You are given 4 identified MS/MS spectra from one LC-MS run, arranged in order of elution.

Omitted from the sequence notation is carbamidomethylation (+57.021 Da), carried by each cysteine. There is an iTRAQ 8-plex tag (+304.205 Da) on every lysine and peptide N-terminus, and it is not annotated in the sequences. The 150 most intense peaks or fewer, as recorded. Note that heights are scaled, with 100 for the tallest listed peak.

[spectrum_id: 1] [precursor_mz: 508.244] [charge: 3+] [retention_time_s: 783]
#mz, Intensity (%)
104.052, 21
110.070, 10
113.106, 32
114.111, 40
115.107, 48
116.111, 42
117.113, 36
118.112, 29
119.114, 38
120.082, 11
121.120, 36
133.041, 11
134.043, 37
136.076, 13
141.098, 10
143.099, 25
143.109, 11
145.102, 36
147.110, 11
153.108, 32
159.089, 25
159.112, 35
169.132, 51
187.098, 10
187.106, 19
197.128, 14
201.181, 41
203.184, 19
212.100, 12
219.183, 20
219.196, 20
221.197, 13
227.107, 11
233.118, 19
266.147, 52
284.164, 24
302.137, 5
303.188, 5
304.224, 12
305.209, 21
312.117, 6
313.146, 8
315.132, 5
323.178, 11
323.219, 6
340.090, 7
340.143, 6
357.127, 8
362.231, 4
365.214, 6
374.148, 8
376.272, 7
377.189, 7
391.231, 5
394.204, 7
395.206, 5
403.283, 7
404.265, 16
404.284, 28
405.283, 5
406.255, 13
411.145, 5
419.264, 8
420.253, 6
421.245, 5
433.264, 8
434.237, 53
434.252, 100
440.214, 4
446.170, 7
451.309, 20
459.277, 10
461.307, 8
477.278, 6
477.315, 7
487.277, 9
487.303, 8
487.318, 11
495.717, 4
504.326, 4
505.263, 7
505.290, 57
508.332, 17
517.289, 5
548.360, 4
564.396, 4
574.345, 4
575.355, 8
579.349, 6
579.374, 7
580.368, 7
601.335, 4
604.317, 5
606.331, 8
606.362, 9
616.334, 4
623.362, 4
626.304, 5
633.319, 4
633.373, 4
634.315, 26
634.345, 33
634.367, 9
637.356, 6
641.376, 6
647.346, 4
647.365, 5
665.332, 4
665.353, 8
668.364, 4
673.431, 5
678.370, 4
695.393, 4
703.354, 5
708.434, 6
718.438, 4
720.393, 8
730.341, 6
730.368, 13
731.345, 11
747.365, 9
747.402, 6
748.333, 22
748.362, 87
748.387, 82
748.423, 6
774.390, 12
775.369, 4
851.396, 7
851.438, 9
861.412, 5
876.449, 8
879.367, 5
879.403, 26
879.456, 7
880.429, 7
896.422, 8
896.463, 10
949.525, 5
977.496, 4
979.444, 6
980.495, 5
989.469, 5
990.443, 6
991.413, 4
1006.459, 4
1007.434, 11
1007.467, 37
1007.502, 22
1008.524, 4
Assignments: {"134.04": "y1 +D", "233.12": "y2 +V", "775.37": "y7", "434.25": "b1 +E", "505.29": "b2 +A", "634.35": "b3 +E", "748.39": "b4 +N", "879.40": "b5 +M", "1007.47": "b6 +Q", "302.14": "y3-H2O", "626.30": "y6-H2O", "487.28": "b2-H2O", "616.33": "b3-H2O", "730.37": "b4-H2O", "731.35": "b4-NH3", "861.41": "b5-H2O", "989.47": "b6-H2O", "990.44": "b6-NH3", "406.26": "a1", "477.32": "a2", "606.33": "a3", "266.15": "int(PVS-H2O)", "284.16": "int(PVS)", "315.13": "int(AEN)", "374.15": "int(NMQ)", "446.17": "int(AENM)", "104.05": "M immonium", "305.21": "whole tag", "113.11": "reporter", "114.11": "reporter", "115.11": "reporter", "116.11": "reporter", "117.11": "reporter", "118.11": "reporter", "119.11": "reporter", "121.12": "reporter"}
Suggested sequence: EAENMQPVSVD (99%)
Calculated monoisotopic mass: 1521.7288 Da
Matched intensity: 42%
Backbone bonds with an ion: 8 of 10
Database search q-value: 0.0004
Residues the ladder does not order: P7-S9

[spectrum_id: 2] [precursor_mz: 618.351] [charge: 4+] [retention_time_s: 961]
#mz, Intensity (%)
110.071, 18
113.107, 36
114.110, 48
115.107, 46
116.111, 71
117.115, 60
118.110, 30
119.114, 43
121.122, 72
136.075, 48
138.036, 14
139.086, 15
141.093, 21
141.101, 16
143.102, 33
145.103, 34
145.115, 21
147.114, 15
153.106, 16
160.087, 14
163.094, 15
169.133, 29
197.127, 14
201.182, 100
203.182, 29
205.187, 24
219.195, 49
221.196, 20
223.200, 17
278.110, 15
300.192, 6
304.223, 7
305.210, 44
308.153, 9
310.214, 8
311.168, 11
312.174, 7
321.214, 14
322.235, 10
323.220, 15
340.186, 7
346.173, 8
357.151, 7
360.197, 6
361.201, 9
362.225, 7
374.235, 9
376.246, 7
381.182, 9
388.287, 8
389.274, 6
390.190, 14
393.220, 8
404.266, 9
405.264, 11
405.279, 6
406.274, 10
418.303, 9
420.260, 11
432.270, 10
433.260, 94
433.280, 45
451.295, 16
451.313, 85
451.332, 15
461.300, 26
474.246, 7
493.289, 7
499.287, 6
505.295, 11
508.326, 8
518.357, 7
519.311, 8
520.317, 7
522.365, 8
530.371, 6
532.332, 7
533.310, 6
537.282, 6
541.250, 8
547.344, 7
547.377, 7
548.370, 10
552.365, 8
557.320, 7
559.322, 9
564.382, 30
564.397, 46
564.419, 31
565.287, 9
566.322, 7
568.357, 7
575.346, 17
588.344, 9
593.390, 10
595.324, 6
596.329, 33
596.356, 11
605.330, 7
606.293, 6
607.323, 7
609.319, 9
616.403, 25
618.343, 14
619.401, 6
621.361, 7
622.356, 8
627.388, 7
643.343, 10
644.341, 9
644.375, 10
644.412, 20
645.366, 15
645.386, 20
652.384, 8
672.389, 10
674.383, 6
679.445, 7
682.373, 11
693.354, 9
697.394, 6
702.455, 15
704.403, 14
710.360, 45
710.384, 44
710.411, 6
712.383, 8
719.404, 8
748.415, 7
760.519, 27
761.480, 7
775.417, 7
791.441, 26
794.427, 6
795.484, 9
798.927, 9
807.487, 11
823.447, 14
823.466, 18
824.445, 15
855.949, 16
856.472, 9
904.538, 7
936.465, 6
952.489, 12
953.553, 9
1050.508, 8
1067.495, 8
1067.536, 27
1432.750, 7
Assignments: {"451.31": "y1 +K", "564.40": "y2 +L", "760.52": "y4 +PV", "702.46": "y7++ +PKN", "433.28": "b1 +Q", "596.33": "b2 +Y", "710.38": "b3 +N", "823.47": "b4 +I", "952.49": "b5 +E", "1067.54": "b6 +D", "798.93": "b8++ +PK", "855.95": "b9++ +N", "547.38": "y2-NH3", "693.35": "b3-NH3", "1050.51": "b6-NH3", "405.26": "a1", "568.36": "a2", "682.37": "a3", "310.21": "int(PVL)", "311.17": "int(NPV)", "645.39": "int(DPK)", "136.08": "Y immonium", "305.21": "whole tag", "113.11": "reporter", "114.11": "reporter", "115.11": "reporter", "116.11": "reporter", "117.12": "reporter", "118.11": "reporter", "119.11": "reporter", "121.12": "reporter"}
Suggested sequence: QYNIEDPKNPVLK (99%)
Calculated monoisotopic mass: 2469.4359 Da
Matched intensity: 38%
Backbone bonds with an ion: 10 of 12
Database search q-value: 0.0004
Residues the ladder does not order: P7-K8, P10-V11

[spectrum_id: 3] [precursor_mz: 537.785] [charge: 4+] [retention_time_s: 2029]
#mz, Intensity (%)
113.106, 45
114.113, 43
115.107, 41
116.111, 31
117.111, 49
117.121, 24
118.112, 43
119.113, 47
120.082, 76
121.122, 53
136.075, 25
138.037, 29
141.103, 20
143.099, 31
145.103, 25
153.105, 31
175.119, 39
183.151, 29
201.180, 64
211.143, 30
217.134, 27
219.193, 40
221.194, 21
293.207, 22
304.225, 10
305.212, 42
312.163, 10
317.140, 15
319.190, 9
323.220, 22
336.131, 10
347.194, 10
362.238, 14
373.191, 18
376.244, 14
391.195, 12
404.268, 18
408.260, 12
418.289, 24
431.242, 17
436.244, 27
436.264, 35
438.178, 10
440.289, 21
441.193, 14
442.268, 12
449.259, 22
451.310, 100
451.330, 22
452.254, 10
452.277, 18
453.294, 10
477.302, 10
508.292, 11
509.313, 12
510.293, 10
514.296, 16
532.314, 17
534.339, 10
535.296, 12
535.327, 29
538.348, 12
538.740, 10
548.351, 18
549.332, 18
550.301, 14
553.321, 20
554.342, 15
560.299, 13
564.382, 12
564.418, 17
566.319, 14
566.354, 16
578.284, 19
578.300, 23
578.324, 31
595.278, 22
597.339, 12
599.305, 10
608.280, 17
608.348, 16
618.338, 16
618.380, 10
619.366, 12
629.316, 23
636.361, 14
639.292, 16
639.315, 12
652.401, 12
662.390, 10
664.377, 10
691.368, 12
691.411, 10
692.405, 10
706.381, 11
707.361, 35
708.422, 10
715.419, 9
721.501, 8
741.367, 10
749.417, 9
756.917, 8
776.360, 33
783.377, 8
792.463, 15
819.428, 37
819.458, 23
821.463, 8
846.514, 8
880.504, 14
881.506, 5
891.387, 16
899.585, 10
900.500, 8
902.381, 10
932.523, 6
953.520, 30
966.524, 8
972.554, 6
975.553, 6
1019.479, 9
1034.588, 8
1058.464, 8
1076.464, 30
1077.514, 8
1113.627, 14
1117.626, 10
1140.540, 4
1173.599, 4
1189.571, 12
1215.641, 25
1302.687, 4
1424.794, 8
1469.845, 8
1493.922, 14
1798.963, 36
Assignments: {"175.12": "y1 +R", "347.19": "y3 +TA", "776.36": "y6 +HYE", "891.39": "y7 +D", "1076.46": "y9 +GQ", "595.28": "y10++ +L", "436.24": "b1 +M", "549.33": "b2 +L", "636.36": "b3 +S", "1058.46": "y9-H2O", "408.26": "a1", "136.08": "Y immonium", "305.21": "whole tag", "113.11": "reporter", "114.11": "reporter", "115.11": "reporter", "116.11": "reporter", "117.11": "reporter", "117.12": "reporter", "118.11": "reporter", "119.11": "reporter", "121.12": "reporter"}
Suggested sequence: MLSPLILGQDHYETAR (90%)
Calculated monoisotopic mass: 2147.1352 Da
Matched intensity: 26%
Backbone bonds with an ion: 9 of 15
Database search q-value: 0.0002
Residues the ladder does not order: P4-I6, G8-Q9, H11-E13, T14-A15

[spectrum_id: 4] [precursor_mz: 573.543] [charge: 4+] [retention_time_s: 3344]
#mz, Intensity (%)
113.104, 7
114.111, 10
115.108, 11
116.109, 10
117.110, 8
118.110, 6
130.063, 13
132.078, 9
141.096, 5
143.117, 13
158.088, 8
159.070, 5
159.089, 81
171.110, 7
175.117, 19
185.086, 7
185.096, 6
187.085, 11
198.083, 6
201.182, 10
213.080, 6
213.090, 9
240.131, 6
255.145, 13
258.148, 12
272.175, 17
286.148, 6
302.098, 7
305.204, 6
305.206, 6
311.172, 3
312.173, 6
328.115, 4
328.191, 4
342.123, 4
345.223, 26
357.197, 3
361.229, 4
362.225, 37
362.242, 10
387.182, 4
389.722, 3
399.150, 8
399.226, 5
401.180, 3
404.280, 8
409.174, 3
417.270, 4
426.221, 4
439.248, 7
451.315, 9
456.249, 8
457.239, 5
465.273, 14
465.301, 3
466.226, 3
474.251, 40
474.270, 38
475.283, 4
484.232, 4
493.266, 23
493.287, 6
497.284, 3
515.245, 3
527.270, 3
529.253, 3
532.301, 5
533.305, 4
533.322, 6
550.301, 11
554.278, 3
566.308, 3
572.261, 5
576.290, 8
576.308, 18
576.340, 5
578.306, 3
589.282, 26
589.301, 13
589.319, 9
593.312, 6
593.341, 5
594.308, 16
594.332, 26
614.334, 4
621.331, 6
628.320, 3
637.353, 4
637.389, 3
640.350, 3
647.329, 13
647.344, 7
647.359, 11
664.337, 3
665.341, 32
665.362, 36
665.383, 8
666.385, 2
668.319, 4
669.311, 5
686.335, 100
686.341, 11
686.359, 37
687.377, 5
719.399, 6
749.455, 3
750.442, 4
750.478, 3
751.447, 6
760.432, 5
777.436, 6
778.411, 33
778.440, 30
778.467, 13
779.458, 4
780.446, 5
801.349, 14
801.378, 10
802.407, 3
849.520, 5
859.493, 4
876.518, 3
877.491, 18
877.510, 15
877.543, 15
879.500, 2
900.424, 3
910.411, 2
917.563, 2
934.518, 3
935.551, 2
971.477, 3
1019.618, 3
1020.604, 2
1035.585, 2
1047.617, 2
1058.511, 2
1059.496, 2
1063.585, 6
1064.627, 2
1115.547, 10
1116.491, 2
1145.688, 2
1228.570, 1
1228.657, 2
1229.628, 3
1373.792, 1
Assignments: {"175.12": "y1 +R", "345.22": "y3 +GI", "474.27": "y4 +E", "589.30": "y5 +D", "686.34": "y6 +P", "801.38": "y7 +D", "401.18": "y7++", "900.42": "y8 +V", "971.48": "y9 +A", "1058.51": "y10 +S", "1115.55": "y11 +G", "1228.66": "y12 +L", "362.24": "b1 +G", "493.27": "b2 +M", "594.33": "b3 +T", "665.36": "b4 +A", "778.44": "b5 +L", "877.51": "b6 +V", "1063.59": "b7 +W", "158.09": "y1-NH3", "328.19": "y3-NH3", "456.25": "y4-H2O", "457.24": "y4-NH3", "286.15": "y5-H2O++", "668.32": "y6-H2O", "669.31": "y6-NH3", "475.28": "b2-H2O", "576.31": "b3-H2O", "647.34": "b4-H2O", "760.43": "b5-H2O", "859.49": "b6-H2O", "1373.79": "b11-H2O", "465.27": "a2", "566.31": "a3", "750.44": "a5", "849.52": "a6", "1035.59": "a7", "240.13": "int(LGS-H2O)", "258.15": "int(LGS)", "302.10": "int(DEG)", "328.12": "int(DPD)", "357.20": "int(WLG)", "399.15": "int(PDEG)", "159.09": "W immonium", "113.10": "reporter", "114.11": "reporter", "115.11": "reporter", "116.11": "reporter", "117.11": "reporter", "118.11": "reporter"}
Suggested sequence: GMTALVWLGSAVDPDEGIR (99%)
Calculated monoisotopic mass: 2290.1934 Da
Matched intensity: 41%
Backbone bonds with an ion: 17 of 18
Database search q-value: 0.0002
Residues the ladder does not order: G17-I18

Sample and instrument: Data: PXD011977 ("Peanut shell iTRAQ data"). The analysed material came from Arachis hypogaea. Sample conditions: run type: fraction series; material: shell; extract: high-pH reversed-phase peptide fraction; itraq channels: mixed treatment conditions. The enzyme used for digestion was trypsin. Mass spectrometer used: TripleTOF 5600.